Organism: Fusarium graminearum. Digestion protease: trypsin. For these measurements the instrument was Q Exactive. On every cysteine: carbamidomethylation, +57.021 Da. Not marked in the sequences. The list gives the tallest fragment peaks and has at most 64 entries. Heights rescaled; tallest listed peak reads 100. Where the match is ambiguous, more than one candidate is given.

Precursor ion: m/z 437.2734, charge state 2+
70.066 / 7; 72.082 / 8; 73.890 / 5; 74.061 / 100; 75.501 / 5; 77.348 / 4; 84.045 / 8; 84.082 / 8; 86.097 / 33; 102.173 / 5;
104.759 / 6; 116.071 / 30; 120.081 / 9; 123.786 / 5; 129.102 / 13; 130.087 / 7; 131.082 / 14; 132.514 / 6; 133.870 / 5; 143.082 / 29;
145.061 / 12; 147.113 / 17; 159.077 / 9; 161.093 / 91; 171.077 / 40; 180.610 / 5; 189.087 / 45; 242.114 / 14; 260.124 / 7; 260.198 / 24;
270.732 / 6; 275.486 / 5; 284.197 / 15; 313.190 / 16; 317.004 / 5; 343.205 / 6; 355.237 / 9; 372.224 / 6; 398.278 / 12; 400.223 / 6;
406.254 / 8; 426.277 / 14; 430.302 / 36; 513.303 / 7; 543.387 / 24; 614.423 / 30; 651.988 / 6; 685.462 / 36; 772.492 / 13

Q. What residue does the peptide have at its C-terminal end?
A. K, that is, lysine.

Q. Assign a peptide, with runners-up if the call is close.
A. TSAALGLLK
Confidence in the match: 0.99
Also possible: none

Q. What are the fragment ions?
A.
| m/z | ion |
|---|---|
| 74.061 | a1 |
| 84.082 | imm(K-NH3) |
| 86.097 | imm(L/I) |
| 129.102 | y1-H2O |
| 130.087 | y1-NH3 |
| 131.082 | internal SA-CO |
| 143.082 | internal AA |
| 147.113 | y1 |
| 159.077 | internal SA |
| 161.093 | a2 |
| 171.077 | b2-H2O |
| 189.087 | b2 |
| 242.114 | b3-H2O |
| 260.124 | b3 |
| 260.198 | y2 |
| 284.197 | internal LGL |
| 313.190 | internal AALG |
| 355.237 | internal ALGL |
| 430.302 | y4 |
| 543.387 | y5 |
| 614.423 | y6 |
| 685.462 | y7 |
| 772.492 | y8 |

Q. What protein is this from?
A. Large ribosomal subunit protein uL4 C-terminal domain-containing protein (MDCFG202_LOCUS206396, A0A9N8NJJ1, Gibberella zeae), residues 1248 to 1256; number of other genes with the same peptide: 1.

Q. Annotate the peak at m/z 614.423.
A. The ion y6 gives the peak at m/z 614.423; it corresponds to the last 6 residues (ALGLLK), charge 1+.